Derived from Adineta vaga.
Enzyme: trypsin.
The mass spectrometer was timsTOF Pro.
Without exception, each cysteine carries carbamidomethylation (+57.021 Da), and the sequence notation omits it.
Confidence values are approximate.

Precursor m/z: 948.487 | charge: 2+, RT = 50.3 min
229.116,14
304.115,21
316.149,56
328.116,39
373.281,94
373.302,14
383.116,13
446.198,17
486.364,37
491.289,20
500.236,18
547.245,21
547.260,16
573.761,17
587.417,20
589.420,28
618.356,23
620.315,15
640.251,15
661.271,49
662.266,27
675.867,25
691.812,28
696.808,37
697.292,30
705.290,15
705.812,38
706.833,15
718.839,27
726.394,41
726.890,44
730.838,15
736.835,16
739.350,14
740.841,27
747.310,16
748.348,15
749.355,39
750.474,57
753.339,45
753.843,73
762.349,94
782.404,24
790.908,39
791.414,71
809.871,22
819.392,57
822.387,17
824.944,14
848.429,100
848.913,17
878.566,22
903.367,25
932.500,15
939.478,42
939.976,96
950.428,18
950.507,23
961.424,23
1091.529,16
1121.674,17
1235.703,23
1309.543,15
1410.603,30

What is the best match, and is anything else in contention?
SLDETDNQDKYTLLIK, probability 99%

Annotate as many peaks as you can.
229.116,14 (int(LD))
304.115,21 (unassigned)
316.149,56 (b3+)
328.116,39 (unassigned)
373.281,94 (y3+)
373.302,14 (unassigned)
383.116,13 (unassigned)
446.198,17 (unassigned)
486.364,37 (y4+)
491.289,20 (int(YTLL))
500.236,18 (unassigned)
547.245,21 (unassigned)
547.260,16 (unassigned)
573.761,17 (unassigned)
587.417,20 (y5+)
589.420,28 (unassigned)
618.356,23 (y10++)
620.315,15 (unassigned)
640.251,15 (unassigned)
661.271,49 (b6+)
662.266,27 (unassigned)
675.867,25 (y11++)
691.812,28 (unassigned)
696.808,37 (b12-H2O++)
697.292,30 (b12-NH3++)
705.290,15 (unassigned)
705.812,38 (b12++)
706.833,15 (unassigned)
718.839,27 (unassigned)
726.394,41 (y12++)
726.890,44 (y12++ M+1)
730.838,15 (unassigned)
736.835,16 (unassigned)
739.350,14 (unassigned)
740.841,27 (unassigned)
747.310,16 (unassigned)
748.348,15 (unassigned)
749.355,39 (unassigned)
750.474,57 (y6+)
753.339,45 (b13-H2O++)
753.843,73 (b13-NH3++)
762.349,94 (b13++)
782.404,24 (y13-NH3++)
790.908,39 (y13++)
791.414,71 (y13++ M+1)
809.871,22 (b14-H2O++)
819.392,57 (unassigned)
822.387,17 (unassigned)
824.944,14 (unassigned)
848.429,100 (y14++)
848.913,17 (unassigned)
878.566,22 (y7+)
903.367,25 (b8+)
932.500,15 (unassigned)
939.478,42 (precursor-H2O++)
939.976,96 (precursor-NH3++)
950.428,18 (unassigned)
950.507,23 (unassigned)
961.424,23 (unassigned)
1091.529,16 (unassigned)
1121.674,17 (y9+)
1235.703,23 (y10+)
1309.543,15 (b11+)
1410.603,30 (b12+)